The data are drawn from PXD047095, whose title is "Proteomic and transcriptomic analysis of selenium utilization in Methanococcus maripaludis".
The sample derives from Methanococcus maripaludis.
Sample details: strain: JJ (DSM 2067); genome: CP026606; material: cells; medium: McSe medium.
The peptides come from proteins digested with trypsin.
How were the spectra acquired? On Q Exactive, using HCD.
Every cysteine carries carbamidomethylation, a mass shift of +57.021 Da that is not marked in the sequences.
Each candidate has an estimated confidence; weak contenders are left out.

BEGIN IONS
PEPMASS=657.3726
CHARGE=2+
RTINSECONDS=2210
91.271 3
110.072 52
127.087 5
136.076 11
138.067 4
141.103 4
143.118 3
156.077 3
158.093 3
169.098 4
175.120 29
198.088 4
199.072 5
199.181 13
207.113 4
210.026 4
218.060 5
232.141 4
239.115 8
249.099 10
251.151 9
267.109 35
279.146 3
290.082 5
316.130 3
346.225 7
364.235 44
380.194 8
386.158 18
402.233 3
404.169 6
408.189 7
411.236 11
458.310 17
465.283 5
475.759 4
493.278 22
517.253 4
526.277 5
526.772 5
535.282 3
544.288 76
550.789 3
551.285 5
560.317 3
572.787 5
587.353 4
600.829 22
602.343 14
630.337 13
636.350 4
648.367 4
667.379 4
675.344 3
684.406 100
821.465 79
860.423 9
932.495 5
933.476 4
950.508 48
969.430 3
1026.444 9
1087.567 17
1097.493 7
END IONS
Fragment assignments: [(175.120, "y1"), (458.310, "y4"), (587.353, "y5"), (684.406, "y6"), (821.465, "y7"), (411.236, "y7 2+"), (950.508, "y8"), (475.759, "y8 2+"), (1087.567, "y9"), (544.288, "y9 2+"), (600.829, "y10 2+"), (364.235, "b3"), (493.278, "b4"), (630.337, "b5"), (158.093, "y1-NH3"), (667.379, "y6-NH3"), (402.233, "y7-H2O 2+"), (932.495, "y8-H2O"), (933.476, "y8-NH3"), (535.282, "y9-H2O 2+"), (346.225, "b3-H2O"), (199.181, "a2"), (465.283, "a4"), (602.343, "a5"), (648.367, "precursor-H2O 2+"), (239.115, "int HE-CO"), (249.099, "int HE-H2O"), (251.151, "int LH"), (267.109, "int HE"), (380.194, "int LHE"), (386.158, "int HEH-H2O"), (404.169, "int HEH"), (517.253, "int LHEH"), (110.072, "immonium H")]
Shortlist: {"ILHEHPEGLIR": "near certain"}
Modified residues: none
Formula: C59H96N18O16
Calculated monoisotopic mass: 1312.7252 Da
Precursor mass error: +4.2 ppm
Bond coverage: 8 of 10
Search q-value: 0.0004
Order not fixed by the main ion series: G8-I10